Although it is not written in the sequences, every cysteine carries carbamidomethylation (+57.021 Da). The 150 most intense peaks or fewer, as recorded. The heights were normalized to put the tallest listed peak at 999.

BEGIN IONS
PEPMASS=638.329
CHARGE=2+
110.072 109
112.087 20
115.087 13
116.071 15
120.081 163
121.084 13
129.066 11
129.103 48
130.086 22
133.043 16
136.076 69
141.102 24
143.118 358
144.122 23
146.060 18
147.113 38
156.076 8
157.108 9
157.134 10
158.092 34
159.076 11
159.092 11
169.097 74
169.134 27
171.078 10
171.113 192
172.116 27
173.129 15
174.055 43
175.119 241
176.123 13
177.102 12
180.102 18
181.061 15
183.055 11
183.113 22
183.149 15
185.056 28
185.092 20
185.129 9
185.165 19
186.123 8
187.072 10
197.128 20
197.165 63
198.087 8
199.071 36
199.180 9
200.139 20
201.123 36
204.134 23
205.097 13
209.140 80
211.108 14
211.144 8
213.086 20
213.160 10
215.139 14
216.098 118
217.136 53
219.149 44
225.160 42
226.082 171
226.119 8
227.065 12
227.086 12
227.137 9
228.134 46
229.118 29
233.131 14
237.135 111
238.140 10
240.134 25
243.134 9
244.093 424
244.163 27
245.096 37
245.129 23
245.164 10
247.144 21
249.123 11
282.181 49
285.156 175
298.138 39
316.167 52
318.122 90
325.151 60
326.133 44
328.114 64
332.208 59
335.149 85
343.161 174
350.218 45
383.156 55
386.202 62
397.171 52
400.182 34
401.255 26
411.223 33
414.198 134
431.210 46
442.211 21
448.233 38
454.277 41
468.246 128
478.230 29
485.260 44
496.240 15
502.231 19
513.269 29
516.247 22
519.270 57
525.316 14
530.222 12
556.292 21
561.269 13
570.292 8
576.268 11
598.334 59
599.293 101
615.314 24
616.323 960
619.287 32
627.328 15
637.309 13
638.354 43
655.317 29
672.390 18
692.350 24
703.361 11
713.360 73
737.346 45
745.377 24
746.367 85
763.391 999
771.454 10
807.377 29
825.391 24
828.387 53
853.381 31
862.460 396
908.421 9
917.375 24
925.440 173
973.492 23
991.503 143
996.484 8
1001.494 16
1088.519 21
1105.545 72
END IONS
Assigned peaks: 112.087 = imm R-NH3 | 120.081 = imm F | 121.084 = imm F+i | 133.043 = imm C(cam) | 141.102 = internal PA-CO | 143.118 = a_2 | 144.122 = a_2+i | 157.108 = y_1-H2O | 157.134 = internal AI-CO | 158.092 = y_1-NH3 | 169.097 = internal PA | 171.113 = b_2 | 172.116 = b_2+i | 175.119 = y_1 | 176.123 = y_1+i | 185.129 = internal AI | 200.139 = internal LN-CO | 201.123 = internal EV-CO | 211.108 = internal EV-H2O | 216.098 = internal NE-CO | 219.149 = internal VF-CO | 226.082 = internal NE-H2O | 227.086 = internal NE-H2O+i | 228.134 = internal LN | 229.118 = internal EV | 244.093 = internal NE | 245.096 = internal NE+i | 245.129 = internal FP | 247.144 = internal VF | 282.181 = internal PAI | 285.156 = b_3 | 316.167 = internal FPA | 318.122 = y_2-NH3 | 325.151 = internal NEV-H2O | 335.149 = y_2 | 343.161 = internal NEV | 386.202 = a_4 | 397.171 = b_4-NH3 | 414.198 = b_4 | 431.210 = y_3-NH3 | 442.211 = internal PAIC | 448.233 = y_3 | 496.240 = b_5-NH3 | 513.269 = b_5 | 519.270 = y_4 | 599.293 = y_5-NH3 | 616.323 = y_5 | 746.367 = y_6-NH3 | 763.391 = y_6 | 862.460 = y_7 | 973.492 = y_8-H2O | 991.503 = y_8 | 1088.519 = y_9-NH3 | 1105.545 = y_9
Best match: GLNEVFPAICR [99%]
Chemical formula: C56H90N16O16S
Calculated monoisotopic mass: 1274.6441 Da
Bonds covered: 9 of 10
Residues whose order the peaks leave open: G1-L2

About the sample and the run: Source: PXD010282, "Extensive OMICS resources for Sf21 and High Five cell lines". Organisms in this study: Spodoptera frugiperda and Trichoplusia ni. The sample was digested using trypsin. Fragment peaks have been charge-reduced to 1+ wherever their charge could be determined.